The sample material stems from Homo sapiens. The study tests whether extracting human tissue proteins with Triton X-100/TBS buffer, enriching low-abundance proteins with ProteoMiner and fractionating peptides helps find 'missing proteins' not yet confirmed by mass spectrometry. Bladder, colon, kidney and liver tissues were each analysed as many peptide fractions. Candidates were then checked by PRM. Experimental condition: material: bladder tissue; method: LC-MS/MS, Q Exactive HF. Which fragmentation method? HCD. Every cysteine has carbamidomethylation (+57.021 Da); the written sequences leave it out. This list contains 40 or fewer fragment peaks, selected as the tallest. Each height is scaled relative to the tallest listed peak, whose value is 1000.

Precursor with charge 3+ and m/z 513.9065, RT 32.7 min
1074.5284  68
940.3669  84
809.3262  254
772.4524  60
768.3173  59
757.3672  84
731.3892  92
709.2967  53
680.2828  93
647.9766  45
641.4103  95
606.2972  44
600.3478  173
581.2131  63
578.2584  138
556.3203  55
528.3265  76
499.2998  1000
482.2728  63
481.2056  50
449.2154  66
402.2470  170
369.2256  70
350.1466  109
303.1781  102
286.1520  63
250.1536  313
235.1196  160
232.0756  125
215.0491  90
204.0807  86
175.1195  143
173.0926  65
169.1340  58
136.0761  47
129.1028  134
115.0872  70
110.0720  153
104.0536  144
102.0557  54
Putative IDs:
- ACPHDVEMTPVQR (0.99)
Elemental formula: C63H102N20O21S2 | Theoretical neutral mass: 1538.6970 Da | Precursor mass error: +0.4 ppm | Cleavages seen: 11 of 12 | Protein match: Lethal(2) giant larvae protein homolog 1 (LLGL1, Q15334) | Taxon: Homo sapiens | Observed mass: 1538.698 Da | Residues the ladder does not order: A1-C2
Ion assignments:
* 102.0557 = imm. E
* 104.0536 = imm. M
* 110.0720 = imm. H
* 175.1195 = y1
* 204.0807 = a2
* 232.0756 = b2
* 235.1196 = internal-PH
* 250.1536 = y4++
* 286.1520 = y2-NH3
* 303.1781 = y2
* 350.1466 = internal-PHD
* 402.2470 = y3
* 449.2154 = internal-PHDV
* 481.2056 = internal-HDVE
* 482.2728 = y4-NH3
* 499.2998 = y4
* 578.2584 = internal-PHDVE
* 581.2131 = b5
* 600.3478 = y5
* 606.2972 = y10++
* 680.2828 = b6
* 709.2967 = internal-PHDVEM
* 731.3892 = y6
* 809.3262 = b7
* 940.3669 = b8
* 1074.5284 = y9